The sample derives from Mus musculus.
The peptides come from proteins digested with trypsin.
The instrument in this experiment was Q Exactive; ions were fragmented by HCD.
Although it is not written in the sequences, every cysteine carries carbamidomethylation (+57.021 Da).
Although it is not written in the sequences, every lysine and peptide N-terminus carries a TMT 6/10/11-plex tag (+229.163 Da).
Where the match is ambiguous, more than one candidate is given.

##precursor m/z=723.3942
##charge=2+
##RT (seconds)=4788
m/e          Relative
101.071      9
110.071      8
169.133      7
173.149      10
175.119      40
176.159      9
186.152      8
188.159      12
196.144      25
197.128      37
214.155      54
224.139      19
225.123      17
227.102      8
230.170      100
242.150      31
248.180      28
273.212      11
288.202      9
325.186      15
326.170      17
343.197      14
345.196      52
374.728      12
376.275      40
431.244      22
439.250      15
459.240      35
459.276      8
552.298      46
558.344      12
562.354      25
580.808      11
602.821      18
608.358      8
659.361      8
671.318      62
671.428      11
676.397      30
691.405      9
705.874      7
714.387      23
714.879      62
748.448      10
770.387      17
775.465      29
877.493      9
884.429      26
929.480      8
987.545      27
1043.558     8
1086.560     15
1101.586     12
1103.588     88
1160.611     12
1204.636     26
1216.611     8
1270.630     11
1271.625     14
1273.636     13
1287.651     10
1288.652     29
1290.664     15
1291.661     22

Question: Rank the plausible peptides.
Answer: {"DNPDVNWK": 0.99}

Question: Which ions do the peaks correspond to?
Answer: 230.170 is whole tag | 345.196 is b1 | 376.275 is y1 | 431.244 is a2 | 459.240 is b2 | 562.354 is y2 | 671.318 is b4 | 676.397 is y3 | 714.387 is prec-H2O(2+) | 714.879 is prec-NH3(2+) | 770.387 is b5 | 775.465 is y4 | 884.429 is b6 | 987.545 is y6 | 1101.586 is y7